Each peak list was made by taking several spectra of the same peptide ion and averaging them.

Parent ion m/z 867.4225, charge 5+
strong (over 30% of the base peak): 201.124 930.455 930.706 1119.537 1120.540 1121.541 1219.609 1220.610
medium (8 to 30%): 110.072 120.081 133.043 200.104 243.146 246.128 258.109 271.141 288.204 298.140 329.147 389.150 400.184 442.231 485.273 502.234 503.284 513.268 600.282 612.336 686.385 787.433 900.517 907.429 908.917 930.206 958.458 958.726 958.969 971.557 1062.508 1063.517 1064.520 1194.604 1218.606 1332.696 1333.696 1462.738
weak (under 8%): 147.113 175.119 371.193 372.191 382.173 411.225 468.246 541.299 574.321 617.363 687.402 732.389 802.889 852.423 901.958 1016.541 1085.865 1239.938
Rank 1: DIC[Carbamidomethyl]LIPASAHGTN[Deamidated]PASAHMAGMQVVVVAC[Carbamidomethyl]DKNGNIDLTDLR (85%)
Elemental formula: C181H298N54O61S4
Backbone bonds with an ion: 12 of 40
Order not shown by the fragments: D1-C3, I5-H10, G11-M19, A20-V25, A28-N32, G33-I35, L37-D39
Peak identities:
175.119: y1
288.204: y2
617.363: y5
732.389: y6
1016.541: y9
802.889: y14 2+
852.423: y15 2+
901.958: y16 2+
1194.604: y22 2+
1085.865: y31 3+
389.150: b3
502.234: b4
1218.606: b12-H2O
201.124: a2
400.184: int. GNID
110.072: imm. H
133.043: imm. C(cam)

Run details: Sample origin: Escherichia coli. Tandem mass spectra were obtained by HCD.